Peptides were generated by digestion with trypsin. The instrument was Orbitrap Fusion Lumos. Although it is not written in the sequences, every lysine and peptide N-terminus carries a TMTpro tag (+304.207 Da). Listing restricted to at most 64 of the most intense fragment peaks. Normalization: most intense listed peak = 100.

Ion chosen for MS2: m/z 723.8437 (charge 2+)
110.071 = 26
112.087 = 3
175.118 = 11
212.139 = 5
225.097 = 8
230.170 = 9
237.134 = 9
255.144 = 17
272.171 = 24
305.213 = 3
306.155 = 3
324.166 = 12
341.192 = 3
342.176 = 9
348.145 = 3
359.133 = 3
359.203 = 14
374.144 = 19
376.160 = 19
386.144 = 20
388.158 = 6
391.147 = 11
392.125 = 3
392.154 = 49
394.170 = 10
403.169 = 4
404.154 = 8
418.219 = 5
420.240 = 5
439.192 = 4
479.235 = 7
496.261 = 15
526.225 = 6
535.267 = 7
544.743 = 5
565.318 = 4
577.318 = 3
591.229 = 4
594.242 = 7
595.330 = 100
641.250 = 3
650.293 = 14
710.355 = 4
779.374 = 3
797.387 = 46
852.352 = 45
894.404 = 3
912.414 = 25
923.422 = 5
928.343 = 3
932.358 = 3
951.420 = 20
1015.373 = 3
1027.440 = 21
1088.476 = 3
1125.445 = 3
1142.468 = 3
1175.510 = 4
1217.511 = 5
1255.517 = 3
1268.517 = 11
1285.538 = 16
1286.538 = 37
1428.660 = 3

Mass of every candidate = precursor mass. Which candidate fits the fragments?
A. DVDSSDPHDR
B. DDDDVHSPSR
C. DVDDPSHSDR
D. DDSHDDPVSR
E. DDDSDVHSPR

E, namely DDDSDVHSPR. Counting the matched b and y ions gives 4 for A, 10 for B, 3 for C, 5 for D and 17 for E.

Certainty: 99%
Annotation: 110.071 is H immonium, 112.087 is R-NH3 immonium, 175.118 is y(1), 225.097 is HS internal, 237.134 is VH internal, 255.144 is y(2)-NH3, 272.171 is y(2), 305.213 is cleaved tag, 306.155 is VHS-H2O internal, 324.166 is VHS internal, 341.192 is y(3)-H2O, 342.176 is y(3)-NH3, 359.203 is y(3), 420.240 is b(1), 439.192 is SDVH internal, 479.235 is y(4)-NH3, 496.261 is y(4), 535.267 is b(2), 544.743 is b(7)^2+, 577.318 is y(5)-H2O, 595.330 is y(5), 650.293 is b(3), 710.355 is y(6), 779.374 is y(7)-H2O, 797.387 is y(7), 852.352 is b(5), 894.404 is y(8)-H2O, 912.414 is y(8), 923.422 is a(6), 951.420 is b(6), 1027.440 is y(9), 1088.476 is b(7), 1175.510 is b(8)